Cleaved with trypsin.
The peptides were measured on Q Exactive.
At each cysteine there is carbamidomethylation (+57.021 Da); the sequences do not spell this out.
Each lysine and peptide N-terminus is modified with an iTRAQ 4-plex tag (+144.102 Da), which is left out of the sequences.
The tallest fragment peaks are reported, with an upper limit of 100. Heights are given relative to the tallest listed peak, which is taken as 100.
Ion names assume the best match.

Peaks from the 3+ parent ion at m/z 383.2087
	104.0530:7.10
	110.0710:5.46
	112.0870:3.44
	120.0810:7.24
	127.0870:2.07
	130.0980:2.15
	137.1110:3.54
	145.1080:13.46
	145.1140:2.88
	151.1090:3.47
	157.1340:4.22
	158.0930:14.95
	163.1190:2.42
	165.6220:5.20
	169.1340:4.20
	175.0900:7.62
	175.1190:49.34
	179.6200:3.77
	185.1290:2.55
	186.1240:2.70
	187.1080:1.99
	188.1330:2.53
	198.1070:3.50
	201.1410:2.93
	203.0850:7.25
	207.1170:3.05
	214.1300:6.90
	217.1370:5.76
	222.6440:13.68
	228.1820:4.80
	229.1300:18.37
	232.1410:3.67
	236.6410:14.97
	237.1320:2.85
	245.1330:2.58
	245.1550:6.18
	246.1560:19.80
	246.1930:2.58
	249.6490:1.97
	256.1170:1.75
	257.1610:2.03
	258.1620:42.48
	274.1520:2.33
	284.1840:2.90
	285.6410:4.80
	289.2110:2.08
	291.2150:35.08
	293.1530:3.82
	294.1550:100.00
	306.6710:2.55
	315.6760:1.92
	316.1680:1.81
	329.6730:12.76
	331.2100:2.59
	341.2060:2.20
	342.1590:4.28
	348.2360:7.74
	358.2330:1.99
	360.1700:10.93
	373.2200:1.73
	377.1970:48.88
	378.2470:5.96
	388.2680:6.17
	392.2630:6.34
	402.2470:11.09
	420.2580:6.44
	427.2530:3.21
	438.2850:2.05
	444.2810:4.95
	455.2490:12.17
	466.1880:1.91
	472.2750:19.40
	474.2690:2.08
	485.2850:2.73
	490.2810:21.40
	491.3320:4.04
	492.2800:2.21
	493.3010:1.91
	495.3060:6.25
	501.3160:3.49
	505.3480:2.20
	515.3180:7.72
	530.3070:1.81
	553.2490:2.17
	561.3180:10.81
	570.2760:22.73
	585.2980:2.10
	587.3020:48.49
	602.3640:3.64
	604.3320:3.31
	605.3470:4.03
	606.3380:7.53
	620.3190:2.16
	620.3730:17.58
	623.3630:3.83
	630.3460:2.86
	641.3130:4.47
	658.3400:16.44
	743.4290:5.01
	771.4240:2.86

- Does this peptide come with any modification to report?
  No, there is none to report.

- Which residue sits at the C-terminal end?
  R, that is, arginine.

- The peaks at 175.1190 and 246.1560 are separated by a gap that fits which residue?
  The separation is 71.0370, consistent with alanine (A) at residue mass 71.0371.

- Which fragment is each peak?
  175.1190 y1 +R, 246.1560 y2 +A, 377.1970 y3 +M, 490.2810 y4 +I, 561.3180 y5 +A, 151.1090 b1^2+ +R, 358.2330 b2 +G, 179.6200 b2^2+, 472.2750 b3 +N, 236.6410 b3^2+, 587.3020 b4 +D, 294.1550 b4^2+, 658.3400 b5 +A, 329.6730 b5^2+, 771.4240 b6 +I, 158.0930 y1-NH3, 229.1300 y2-NH3, 360.1700 y3-NH3, 237.1320 y4-NH3^2+, 341.2060 b2-NH3, 455.2490 b3-NH3, 570.2760 b4-NH3, 285.6410 b4-NH3^2+, 641.3130 b5-NH3, 444.2810 a3, 630.3460 a5, 743.4290 a6, 157.1340 int(AI-CO), 175.0900 int(MA-CO), 185.1290 int(AI), 203.0850 int(MA), 217.1370 int(IM-CO), 245.1330 int(IM), 316.1680 int(AIM), 104.0530 immonium M, 112.0870 immonium R-NH3, 145.1080 intact tag

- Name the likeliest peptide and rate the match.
  RGNDAIMAR
Assignment confidence: high, 99%
Runners-up: nothing close